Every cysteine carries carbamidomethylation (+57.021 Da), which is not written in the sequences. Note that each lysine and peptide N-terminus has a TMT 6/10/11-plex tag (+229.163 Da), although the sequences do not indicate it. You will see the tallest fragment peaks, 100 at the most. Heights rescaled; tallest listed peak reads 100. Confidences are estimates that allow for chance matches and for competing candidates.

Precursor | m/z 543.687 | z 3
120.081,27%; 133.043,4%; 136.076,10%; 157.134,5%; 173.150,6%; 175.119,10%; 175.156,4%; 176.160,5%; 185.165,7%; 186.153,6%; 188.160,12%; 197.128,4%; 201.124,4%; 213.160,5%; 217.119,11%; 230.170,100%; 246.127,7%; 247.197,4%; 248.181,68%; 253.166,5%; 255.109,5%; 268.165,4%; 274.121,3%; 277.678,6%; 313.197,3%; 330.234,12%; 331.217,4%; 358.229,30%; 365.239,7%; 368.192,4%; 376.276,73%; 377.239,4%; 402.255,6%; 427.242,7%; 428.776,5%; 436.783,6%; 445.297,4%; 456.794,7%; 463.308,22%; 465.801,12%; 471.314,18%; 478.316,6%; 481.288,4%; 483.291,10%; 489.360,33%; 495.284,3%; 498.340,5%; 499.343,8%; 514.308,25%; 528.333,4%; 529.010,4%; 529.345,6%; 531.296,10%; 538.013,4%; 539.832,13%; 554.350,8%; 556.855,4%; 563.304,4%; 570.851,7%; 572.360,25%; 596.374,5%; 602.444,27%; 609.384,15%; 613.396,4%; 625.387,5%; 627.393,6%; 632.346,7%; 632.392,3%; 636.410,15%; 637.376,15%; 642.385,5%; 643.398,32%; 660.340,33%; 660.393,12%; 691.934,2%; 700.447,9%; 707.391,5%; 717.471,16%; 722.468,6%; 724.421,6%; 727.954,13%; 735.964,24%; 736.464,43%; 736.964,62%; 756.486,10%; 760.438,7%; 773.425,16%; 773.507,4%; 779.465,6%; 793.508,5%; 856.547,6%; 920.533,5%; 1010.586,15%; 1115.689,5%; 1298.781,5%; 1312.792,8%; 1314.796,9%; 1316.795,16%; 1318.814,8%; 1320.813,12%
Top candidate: QLTALRDLIK
Assignment confidence: high
Close rivals: none
Matched intensity: 40%
Cleavages seen: 9 of 9
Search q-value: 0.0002
From protein: Arf-GAP with SH3 domain, ANK repeat and PH domain-containing protein 1 (ASAP1, Q9ULH1)
Protein positions: 285-294
Protein's organism: Homo sapiens
Measured neutral mass: 1628.039 Da
Fragment ions: y1+ at 376.28, y2+ at 489.36, y3+ at 602.44, y4+ at 717.47, y9++ at 636.41, b1+ at 358.23, b2+ at 471.31, b3+ at 572.36, b4+ at 643.40, b5+ at 756.49, b6++ at 456.79, b7++ at 514.31, b8++ at 570.85, b9++ at 627.39, y4-NH3+ at 700.45, y5-NH3+ at 856.55, y5-NH3++ at 428.78, b3-H2O+ at 554.35, b4-H2O+ at 625.39, b7-NH3+ at 1010.59, a1+ at 330.23, precursor-NH3+++ at 538.01, cleaved tag at 230.17

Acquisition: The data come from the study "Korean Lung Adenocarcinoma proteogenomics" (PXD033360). The sample was sourced from Homo sapiens. Proteins were cut into peptides with trypsin. Instrument used: Q Exactive. Fragmentation used: HCD.